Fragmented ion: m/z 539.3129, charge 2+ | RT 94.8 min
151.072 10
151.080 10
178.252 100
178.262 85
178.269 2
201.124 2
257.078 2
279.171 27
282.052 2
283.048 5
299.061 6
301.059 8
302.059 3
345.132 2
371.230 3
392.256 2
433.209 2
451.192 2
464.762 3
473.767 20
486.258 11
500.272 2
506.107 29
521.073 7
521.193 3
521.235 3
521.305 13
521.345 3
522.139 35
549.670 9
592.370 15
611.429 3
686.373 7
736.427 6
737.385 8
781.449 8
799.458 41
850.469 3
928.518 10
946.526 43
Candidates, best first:
#1 EVIGSSLLFI - confident, 98%
Chemical formula: C51H84N10O15
Theoretical neutral mass: 1076.6118 Da
Precursor error: -0.5 ppm
Taxon: Homo sapiens
Order taken from the database: E1-I3, G4-S5, S6-L7
Marked peaks: 946.53 = b9; 799.46 = b8; 279.17 = y2; 592.37 = y5; 486.26 = b5; 928.52 = b9-H2O; 781.45 = b8-H2O; 686.37 = b7; 736.43 = y7; 201.12 = a2; 392.26 = y3

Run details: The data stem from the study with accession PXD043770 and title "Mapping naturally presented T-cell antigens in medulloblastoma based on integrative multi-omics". The material is from Homo sapiens. Sample conditions: material: brain tumor tissue; clinical group: medulloblastoma; extract: HLA class I immunoprecipitation (W6/32). Keep in mind that nobody digested this sample with a protease before measuring it. Peptides were fragmented with CID and the spectra were recorded on Orbitrap Fusion Lumos.